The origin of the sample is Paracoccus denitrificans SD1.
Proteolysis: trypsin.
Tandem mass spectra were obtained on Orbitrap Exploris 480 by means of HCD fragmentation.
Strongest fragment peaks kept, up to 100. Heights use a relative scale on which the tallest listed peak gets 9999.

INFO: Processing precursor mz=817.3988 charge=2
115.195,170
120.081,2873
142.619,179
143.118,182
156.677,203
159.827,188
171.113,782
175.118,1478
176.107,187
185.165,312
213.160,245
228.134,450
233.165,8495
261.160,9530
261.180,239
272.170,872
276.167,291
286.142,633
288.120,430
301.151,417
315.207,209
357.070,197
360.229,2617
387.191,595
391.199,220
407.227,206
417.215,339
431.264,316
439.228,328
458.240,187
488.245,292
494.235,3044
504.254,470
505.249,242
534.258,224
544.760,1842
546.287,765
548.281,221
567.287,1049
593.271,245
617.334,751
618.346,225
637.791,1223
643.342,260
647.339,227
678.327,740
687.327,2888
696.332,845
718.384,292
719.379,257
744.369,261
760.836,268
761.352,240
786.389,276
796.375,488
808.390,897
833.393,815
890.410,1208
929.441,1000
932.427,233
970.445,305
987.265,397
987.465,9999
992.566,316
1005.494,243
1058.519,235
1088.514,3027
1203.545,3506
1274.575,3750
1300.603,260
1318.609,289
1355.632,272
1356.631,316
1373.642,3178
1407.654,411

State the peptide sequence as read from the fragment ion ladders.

The uncharged mass of the precursor at m/z 817.3988 (2+) is 1632.783 Da.

y ladder, read from the C-terminal end, beginning with water plus a proton (19.018):
y1 175.118: +156.100 = R
y2 276.167: +101.049 = T
y3 439.228: +163.061 = Y
y4 567.287: +128.059 = Q
y5 696.332: +129.045 = E
y6 833.393: +137.061 = H
y7 890.410: +57.017 = G
y8 987.465: +97.055 = P
y9 1088.514: +101.049 = T
y10 1203.545: +115.031 = D
y11 1274.575: +71.030 = A
y12 1373.642: +99.067 = V
MH+ exceeds the last y ion by 260.15, corresponding to tentatively F + L/I, order unknown

We read the b series from the N-terminus, starting from a proton (1.007):
b2 261.160: +260.153 = tentatively F + L/I, order unknown
b3 360.229: +99.069 = V
b4 431.264: +71.035 = A
b5 546.287: +115.023 = D
b6 647.339: +101.052 = T

That gives {260.153}VADTPGHEQYTR; these steps do not settle the rest.

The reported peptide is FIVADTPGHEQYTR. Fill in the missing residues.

260.153 Da is FI, whose residues add up to 260.152.
Its calculated mass is 1632.790 Da, and the precursor gives 1632.783.

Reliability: 0.99
Explained peaks: 175.118 y(1), 276.167 y(2), 439.228 y(3), 567.287 y(4), 696.332 y(5), 833.393 y(6), 890.410 y(7), 987.465 y(8), 494.235 y(8)++, 1088.514 y(9), 544.760 y(9)++, 1203.545 y(10), 1274.575 y(11), 637.791 y(11)++, 1373.642 y(12), 687.327 y(12)++, 261.160 b(2), 360.229 b(3), 431.264 b(4), 546.287 b(5), 647.339 b(6), 534.258 b(10)++, 678.327 y(5)-H2O, 970.445 y(8)-NH3, 593.271 y(10)-H2O++, 1355.632 y(12)-H2O, 1356.631 y(12)-NH3, 233.165 a(2), 808.390 prec-H2O++, 143.118 internal VA-CO, 171.113 internal VA, 185.165 internal IV-CO, 213.160 internal IV, 286.142 internal VAD, 288.120 internal ADT, 120.081 immonium F